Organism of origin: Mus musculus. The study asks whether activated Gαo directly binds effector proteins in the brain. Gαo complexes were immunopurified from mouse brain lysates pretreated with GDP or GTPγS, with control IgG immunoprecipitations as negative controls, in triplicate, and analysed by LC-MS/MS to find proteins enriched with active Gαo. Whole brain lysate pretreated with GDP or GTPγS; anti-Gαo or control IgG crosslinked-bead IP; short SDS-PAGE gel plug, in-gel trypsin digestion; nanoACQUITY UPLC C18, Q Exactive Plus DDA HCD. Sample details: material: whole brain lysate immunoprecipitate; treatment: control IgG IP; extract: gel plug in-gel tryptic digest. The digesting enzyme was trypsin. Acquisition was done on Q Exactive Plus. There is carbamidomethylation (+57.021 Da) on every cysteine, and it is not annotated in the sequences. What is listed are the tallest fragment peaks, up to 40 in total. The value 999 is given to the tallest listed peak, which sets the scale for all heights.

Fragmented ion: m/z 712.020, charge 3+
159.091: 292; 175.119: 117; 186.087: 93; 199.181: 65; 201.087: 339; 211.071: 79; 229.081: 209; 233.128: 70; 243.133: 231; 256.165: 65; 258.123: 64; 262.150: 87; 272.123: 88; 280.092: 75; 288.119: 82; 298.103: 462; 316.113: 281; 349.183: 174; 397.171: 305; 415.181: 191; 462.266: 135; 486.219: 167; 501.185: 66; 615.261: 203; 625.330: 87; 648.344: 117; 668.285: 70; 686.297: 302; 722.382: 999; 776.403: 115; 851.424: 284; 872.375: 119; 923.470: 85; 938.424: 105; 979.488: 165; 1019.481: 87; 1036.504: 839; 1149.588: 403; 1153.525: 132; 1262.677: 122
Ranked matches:
1. [+42.0106]-DASVAEAWLLGQEPYLSSR (90%)
Bonds covered: 17 of 18
Source protein: Spectrin beta chain, non-erythrocytic 1 (Sptbn1, Q62261)
Organism: Mus musculus
Neutral mass: 2133.038 Da
Peak identities:
| m/z | ion |
|---|---|
| 159.091 | Imm-W |
| 175.119 | y1 |
| 186.087 | internal GQ |
| 201.087 | a2 |
| 211.071 | b2-H2O |
| 229.081 | b2 |
| 258.123 | internal AW |
| 262.150 | y2 |
| 272.123 | internal AEA |
| 288.119 | a3 |
| 298.103 | b3-H2O |
| 316.113 | b3 |
| 349.183 | y3 |
| 397.171 | b4-H2O |
| 415.181 | b4 |
| 462.266 | y4 |
| 486.219 | b5 |
| 615.261 | b6 |
| 625.330 | y5 |
| 668.285 | b7-H2O |
| 686.297 | b7 |
| 722.382 | y6 |
| 851.424 | y7 |
| 872.375 | b8 |
| 979.488 | y8 |
| 1019.481 | y9-NH3 |
| 1036.504 | y9 |
| 1149.588 | y10 |
| 1262.677 | y11 |